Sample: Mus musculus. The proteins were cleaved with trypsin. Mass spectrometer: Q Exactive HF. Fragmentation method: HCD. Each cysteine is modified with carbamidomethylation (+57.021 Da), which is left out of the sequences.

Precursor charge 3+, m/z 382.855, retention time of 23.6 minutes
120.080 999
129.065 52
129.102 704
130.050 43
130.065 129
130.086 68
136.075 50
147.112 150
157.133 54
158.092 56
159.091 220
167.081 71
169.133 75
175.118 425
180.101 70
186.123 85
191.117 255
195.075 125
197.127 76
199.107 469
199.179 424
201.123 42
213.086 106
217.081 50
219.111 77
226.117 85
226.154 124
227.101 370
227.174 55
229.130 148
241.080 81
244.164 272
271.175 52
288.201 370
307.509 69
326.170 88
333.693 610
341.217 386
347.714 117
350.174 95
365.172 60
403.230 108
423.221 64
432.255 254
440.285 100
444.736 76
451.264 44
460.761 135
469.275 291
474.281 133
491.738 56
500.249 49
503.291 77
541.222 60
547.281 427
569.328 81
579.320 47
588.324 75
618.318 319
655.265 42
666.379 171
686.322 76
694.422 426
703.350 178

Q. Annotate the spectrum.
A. 158.092 y1-NH3; 159.091 Imm-W; 175.118 y1; 229.130 y3-NH3 2+; 241.080 b2-H2O; 271.175 y2-NH3; 288.201 y2; 444.736 y7 2+; 474.281 y3; 500.249 y8-H2O 2+; 541.222 b5-H2O; 588.324 y4; 655.265 b6-H2O; 686.322 y5-NH3; 703.350 y5

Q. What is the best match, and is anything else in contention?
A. EEGKDNWIR, probability 0.99